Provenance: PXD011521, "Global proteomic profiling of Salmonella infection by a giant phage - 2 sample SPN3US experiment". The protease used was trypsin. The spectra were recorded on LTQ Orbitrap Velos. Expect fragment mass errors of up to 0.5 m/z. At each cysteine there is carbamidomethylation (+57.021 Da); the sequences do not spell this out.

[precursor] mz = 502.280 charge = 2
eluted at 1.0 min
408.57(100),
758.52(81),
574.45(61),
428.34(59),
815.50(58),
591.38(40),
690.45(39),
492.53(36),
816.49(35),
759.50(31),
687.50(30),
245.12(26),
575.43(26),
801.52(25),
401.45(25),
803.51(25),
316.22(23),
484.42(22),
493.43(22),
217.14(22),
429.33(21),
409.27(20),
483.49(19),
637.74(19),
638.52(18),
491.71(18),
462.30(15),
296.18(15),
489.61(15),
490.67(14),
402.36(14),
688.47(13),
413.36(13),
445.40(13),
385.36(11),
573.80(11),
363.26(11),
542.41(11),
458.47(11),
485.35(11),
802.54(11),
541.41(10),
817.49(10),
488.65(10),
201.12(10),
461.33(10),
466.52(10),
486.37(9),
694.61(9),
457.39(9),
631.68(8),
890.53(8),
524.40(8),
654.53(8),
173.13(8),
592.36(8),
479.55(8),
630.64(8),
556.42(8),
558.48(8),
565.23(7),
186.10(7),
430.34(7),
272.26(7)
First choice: ISIVEVMGR
P(correct): 0.90
Mods: none | Precursor neutral mass: 1002.545 Da
What each peak is: a2 173.13; b2 201.12; b3-H2O or y5(2+) 296.18; y3 363.26; b4 413.36; y4 462.30; b5-H2O 524.40; b5 542.41; y5 591.38; y5 iso1 592.36; y6 690.45; y7 803.51; y8 890.53